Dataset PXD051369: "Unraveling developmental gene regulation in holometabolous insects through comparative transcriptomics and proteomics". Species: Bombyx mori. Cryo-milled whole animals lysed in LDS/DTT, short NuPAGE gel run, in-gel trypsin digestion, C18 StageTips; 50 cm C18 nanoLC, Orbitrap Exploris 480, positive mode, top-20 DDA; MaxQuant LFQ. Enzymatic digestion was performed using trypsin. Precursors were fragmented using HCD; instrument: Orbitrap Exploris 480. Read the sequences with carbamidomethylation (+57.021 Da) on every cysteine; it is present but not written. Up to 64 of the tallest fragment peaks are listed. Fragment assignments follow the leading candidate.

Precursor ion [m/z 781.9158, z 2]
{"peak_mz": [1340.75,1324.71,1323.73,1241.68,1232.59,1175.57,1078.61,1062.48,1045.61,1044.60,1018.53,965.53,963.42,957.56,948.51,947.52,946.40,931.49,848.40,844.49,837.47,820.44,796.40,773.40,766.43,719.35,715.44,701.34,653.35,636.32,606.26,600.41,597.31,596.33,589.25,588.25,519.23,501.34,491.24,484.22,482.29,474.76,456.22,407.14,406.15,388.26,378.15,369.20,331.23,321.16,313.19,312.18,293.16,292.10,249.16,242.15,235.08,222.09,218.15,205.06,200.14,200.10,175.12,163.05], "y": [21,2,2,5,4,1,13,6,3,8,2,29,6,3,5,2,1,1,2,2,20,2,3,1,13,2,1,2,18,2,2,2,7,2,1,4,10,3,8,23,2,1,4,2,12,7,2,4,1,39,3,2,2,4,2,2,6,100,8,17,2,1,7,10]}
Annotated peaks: y2-H2O 200.14, y2 218.15, b2 235.08, int. GIA 242.15, b3 292.10, y3 331.23, a4 378.15, y4 388.26, b4 406.15, a5 491.24, y5 501.34, b5 519.23, b6-H2O 588.25, b6-NH3 589.25, y6 600.41, b6 606.26, b7-H2O 701.34, y7 715.44, b7 719.35, precursor-NH3 2+ 773.40, y8 844.49, b8 848.40, b9-NH3 946.40, y9 957.56, b9 963.42, y10 1044.60, b10 1062.48, b11 1175.57, b12 1232.59
Top hit: HN[-17.0265]GNISLEDVIGIAK
Match probability: 0.65
Alternative assignments: HNGN[-17.0265]ISLEDVIGIAK (0.05)
The site of the modification is ambiguous.
Measured neutral mass: 1561.817 Da